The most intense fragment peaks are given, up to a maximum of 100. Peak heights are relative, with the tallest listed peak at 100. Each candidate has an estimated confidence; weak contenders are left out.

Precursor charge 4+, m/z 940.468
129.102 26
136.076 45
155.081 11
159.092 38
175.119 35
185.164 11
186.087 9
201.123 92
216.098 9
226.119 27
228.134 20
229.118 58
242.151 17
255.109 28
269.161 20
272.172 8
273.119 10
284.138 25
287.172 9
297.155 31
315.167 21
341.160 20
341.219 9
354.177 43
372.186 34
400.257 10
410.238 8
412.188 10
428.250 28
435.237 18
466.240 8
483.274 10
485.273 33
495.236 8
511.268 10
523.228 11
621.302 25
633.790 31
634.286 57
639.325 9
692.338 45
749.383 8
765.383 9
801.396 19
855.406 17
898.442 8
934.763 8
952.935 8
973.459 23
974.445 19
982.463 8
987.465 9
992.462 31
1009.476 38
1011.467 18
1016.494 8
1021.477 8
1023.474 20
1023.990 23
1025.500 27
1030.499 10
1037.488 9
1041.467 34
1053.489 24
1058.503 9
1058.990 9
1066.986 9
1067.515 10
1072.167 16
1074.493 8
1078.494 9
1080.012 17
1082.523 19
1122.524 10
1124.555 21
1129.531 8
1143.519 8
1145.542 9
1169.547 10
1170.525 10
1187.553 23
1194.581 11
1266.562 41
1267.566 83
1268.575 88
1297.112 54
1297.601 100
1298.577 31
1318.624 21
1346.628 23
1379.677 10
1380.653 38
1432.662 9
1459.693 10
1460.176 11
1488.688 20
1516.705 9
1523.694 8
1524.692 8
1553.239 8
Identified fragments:
* 136.08 = immonium Y
* 159.09 = immonium W
* 175.12 = y_1
* 216.10 = b_3
* 226.12 = int. AGP
* 272.17 = y_2
* 287.17 = a_4
* 297.16 = b_4-H2O
* 315.17 = b_4
* 341.16 = int. GPW
* 341.22 = int. LVQ
* 354.18 = int. QAGP
* 400.26 = a_5
* 410.24 = b_5-H2O
* 428.25 = b_5
* 435.24 = y_3
* 621.30 = y_5
* 749.38 = y_6
* 1023.47 = y_16^2
* 1025.50 = y_8
* 1058.99 = y_17^2
* 1124.56 = y_9
* 1187.55 = y_19^2
* 1297.60 = y_21^2
* 1432.66 = b_26-NH3^2
* 1488.69 = y_24^2
Best candidate: AGSVLVQAGPWVGYEQANC(cam)K(cm)GEQFVFEKGEYPR
How sure: very low
Precursor neutral mass: 3757.843 Da

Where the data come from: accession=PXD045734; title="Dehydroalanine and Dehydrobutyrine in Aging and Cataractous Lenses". The sample analysed here came from Homo sapiens. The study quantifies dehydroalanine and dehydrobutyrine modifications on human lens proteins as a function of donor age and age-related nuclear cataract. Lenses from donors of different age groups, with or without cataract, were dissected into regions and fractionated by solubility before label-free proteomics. Experimental condition: material: lens fiber cells; extract: urea-insoluble fraction; lens region: outer nucleus. The protein sample was treated with trypsin for digestion. Acquisition: HCD on Q Exactive.